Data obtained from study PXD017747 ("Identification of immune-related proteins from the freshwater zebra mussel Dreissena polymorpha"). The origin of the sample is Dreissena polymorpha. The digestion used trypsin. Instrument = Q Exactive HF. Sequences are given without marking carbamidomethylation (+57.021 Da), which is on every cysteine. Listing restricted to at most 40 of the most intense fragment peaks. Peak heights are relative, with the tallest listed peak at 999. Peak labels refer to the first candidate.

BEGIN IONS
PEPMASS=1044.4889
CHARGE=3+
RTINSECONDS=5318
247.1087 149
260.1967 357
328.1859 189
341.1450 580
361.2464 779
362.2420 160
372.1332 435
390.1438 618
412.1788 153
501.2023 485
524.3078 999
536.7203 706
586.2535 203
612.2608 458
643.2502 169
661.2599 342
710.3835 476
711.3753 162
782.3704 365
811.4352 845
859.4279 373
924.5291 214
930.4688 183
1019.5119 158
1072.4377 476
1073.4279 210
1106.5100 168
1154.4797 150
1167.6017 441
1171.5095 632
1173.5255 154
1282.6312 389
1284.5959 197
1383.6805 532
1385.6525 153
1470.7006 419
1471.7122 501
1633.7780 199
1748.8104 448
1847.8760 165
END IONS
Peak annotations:
y2 +LK: 260.20
y3 +T: 361.25
y4 +Y: 524.31
y5 +W: 710.38
y6 +T: 811.44
y7 +I: 924.53
y9 +NE: 1167.60
y10 +D: 1282.63
y12 +ST: 1470.70
y13 +Y: 1633.78
y15 +VD: 1847.88
b3 +CTQ: 390.14
b6 +PSS: 661.26
b10: 1072.44
b11 +V: 1171.51
b12 +I: 1284.60
b13 +V: 1383.68
b16 +DYS: 1748.81
b3-H2O: 372.13
b6-H2O: 643.25
b11-NH3: 1154.48
int(IVD): 328.19
int(PNE): 341.15
int(PSSPNE): 612.26
y12+i: 1471.71
Best hit: CTQPSSPNEAVIVDYSTDNEITWYTLK
Est. probability: 99%
Elemental formula: C137H207N33O49S
Calculated monoisotopic mass: 3130.4441 Da
Intensity explained: 74%
Bonds covered: 17 of 26
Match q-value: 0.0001
Measured neutral mass: 3130.445 Da
Stretches of unproven order: C1-Q3, P4-S6, P7-A10, N19-E20, L26-K27